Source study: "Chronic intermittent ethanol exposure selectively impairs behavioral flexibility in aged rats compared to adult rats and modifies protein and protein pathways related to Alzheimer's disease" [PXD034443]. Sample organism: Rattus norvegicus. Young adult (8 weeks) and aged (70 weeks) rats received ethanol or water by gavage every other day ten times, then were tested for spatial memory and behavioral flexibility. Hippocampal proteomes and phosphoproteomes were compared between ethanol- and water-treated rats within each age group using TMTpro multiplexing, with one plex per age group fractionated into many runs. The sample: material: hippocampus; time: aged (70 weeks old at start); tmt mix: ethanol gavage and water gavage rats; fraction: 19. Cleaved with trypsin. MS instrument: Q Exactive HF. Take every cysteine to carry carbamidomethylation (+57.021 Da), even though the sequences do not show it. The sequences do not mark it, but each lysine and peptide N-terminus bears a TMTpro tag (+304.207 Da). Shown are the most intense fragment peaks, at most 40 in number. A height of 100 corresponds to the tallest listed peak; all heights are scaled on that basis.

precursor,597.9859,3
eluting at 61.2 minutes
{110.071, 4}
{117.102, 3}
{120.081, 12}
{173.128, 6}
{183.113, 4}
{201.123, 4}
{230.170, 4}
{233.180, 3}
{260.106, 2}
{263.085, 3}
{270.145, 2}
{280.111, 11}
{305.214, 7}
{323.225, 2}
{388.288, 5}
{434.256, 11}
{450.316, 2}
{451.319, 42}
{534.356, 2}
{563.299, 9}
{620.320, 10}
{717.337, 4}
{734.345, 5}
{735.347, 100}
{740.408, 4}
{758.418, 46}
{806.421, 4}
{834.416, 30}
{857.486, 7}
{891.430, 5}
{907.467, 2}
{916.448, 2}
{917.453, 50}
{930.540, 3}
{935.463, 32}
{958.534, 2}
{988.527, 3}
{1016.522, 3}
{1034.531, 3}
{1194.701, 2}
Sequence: EEGDVTVCFK
Reliability: 99%
Modified residues: only the fixed ones | Elemental formula: C66[13C]14H128N14[15N]4O25S | Theoretical neutral mass: 1790.9370 Da | Mass error: -0.6 ppm | Source protein: Dynactin subunit 4 (Dctn4, Q9QUR2) | Position in protein: 418-427 | Precursor neutral mass: 1790.936 Da | Residues the ladder does not order: C8-F9
Peaks accounted for:
{110.071, 4} (unassigned)
{117.102, 3} (unassigned)
{120.081, 12} (imm. F)
{173.128, 6} (internal VT-CO)
{183.113, 4} (internal VT-H2O)
{201.123, 4} (internal VT)
{230.170, 4} (unassigned)
{233.180, 3} (unassigned)
{260.106, 2} (internal VC)
{263.085, 3} (unassigned)
{270.145, 2} (unassigned)
{280.111, 11} (unassigned)
{305.214, 7} (intact tag)
{323.225, 2} (unassigned)
{388.288, 5} (unassigned)
{434.256, 11} (b1+)
{450.316, 2} (unassigned)
{451.319, 42} (y1+)
{534.356, 2} (unassigned)
{563.299, 9} (b2+)
{620.320, 10} (b3+)
{717.337, 4} (b4-H2O+)
{734.345, 5} (unassigned)
{735.347, 100} (b4+)
{740.408, 4} (y3-H2O+)
{758.418, 46} (y3+)
{806.421, 4} (a5+)
{834.416, 30} (b5+)
{857.486, 7} (y4+)
{891.430, 5} (unassigned)
{907.467, 2} (a6+)
{916.448, 2} (unassigned)
{917.453, 50} (b6-H2O+)
{930.540, 3} (unassigned)
{935.463, 32} (b6+)
{958.534, 2} (y5+)
{988.527, 3} (unassigned)
{1016.522, 3} (b7-H2O+)
{1034.531, 3} (b7+)
{1194.701, 2} (unassigned)